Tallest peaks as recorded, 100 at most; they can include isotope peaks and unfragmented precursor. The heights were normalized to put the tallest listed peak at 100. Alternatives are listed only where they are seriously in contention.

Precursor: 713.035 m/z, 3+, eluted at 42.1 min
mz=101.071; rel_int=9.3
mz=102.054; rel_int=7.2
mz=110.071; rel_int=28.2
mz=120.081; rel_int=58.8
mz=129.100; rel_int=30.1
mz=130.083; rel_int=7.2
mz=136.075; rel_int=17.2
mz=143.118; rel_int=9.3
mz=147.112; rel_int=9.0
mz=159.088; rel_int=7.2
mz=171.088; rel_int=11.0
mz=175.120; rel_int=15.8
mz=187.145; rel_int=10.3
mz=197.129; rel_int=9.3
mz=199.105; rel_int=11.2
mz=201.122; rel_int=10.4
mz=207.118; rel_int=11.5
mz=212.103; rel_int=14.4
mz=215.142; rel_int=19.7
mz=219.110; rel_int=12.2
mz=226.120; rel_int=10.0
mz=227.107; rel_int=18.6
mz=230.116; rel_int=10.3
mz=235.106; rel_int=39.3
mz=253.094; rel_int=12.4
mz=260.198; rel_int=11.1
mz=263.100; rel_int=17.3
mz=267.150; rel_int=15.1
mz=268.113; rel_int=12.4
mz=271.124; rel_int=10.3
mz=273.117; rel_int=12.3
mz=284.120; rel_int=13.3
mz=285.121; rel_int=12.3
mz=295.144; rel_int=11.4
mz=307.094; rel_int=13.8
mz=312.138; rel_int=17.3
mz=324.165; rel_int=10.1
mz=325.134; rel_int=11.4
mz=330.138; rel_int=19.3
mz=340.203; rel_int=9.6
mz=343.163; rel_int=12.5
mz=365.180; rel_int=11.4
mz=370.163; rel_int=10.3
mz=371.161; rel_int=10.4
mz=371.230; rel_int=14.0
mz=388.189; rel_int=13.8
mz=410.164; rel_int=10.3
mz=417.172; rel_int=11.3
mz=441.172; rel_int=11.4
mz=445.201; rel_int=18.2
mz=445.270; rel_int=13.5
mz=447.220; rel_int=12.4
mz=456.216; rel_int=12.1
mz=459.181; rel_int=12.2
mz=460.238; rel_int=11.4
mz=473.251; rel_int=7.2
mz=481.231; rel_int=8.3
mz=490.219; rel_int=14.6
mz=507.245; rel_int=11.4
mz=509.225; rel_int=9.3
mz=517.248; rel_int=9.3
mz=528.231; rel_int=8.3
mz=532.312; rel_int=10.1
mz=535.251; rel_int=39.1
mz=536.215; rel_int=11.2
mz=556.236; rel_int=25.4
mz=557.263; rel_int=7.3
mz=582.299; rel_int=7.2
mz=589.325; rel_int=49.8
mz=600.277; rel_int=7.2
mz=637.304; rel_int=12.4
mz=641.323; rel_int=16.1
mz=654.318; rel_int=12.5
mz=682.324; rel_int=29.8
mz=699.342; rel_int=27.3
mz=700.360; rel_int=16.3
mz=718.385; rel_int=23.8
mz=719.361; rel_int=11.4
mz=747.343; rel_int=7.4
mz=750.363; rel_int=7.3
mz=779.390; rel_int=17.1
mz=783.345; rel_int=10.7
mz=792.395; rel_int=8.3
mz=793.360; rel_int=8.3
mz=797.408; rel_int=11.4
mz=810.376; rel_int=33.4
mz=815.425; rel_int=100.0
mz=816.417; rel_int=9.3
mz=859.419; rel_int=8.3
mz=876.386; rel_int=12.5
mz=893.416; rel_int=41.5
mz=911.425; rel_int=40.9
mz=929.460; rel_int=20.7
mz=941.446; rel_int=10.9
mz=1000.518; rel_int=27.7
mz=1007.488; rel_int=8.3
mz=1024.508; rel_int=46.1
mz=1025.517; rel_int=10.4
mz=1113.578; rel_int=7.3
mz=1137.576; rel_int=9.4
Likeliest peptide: KGSDFFQTLLANPEGSGQLK
Probability: 0.99
Modifications: none | Chemical formula: C95H149N25O31 | Bond coverage: 15 of 19 | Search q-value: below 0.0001 | Observed mass: 2136.083 Da | Residues the ladder does not order: K1-D4, G17-Q18
Peak labels:
- Q immonium, 101.071
- E immonium, 102.054
- F immonium, 120.081
- y1-H2O, 129.100
- y1, 147.112
- int NP, 212.103
- y2, 260.198
- int FF-CO, 267.150
- int SGQ, 273.117
- int FF, 295.144
- int GSGQ, 330.138
- b4-NH3, 371.161
- y3-NH3, 371.230
- b4, 388.189
- y4, 445.270
- b8-H2O++, 447.220
- b8++, 456.216
- b5-H2O, 517.248
- y5, 532.312
- b5, 535.251
- int PEGSGQ, 556.236
- y6, 589.325
- b6, 682.324
- y7-H2O, 700.360
- y7, 718.385
- b7-NH3, 793.360
- y8-H2O, 797.408
- b7, 810.376
- y8, 815.425
- b8-H2O, 893.416
- b8, 911.425
- y9, 929.460
- y10, 1000.518
- b9-NH3, 1007.488
- b9, 1024.508
- b9 isotope, 1025.517
- y11, 1113.578
- b10, 1137.576

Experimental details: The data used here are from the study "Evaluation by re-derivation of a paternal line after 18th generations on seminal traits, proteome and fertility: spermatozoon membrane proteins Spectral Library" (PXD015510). Sample: Oryctolagus cuniculus cuniculus. The sample: strain: paternal line R; material: spermatozoa. Protease used: trypsin. What were the spectra measured on? TripleTOF 5600.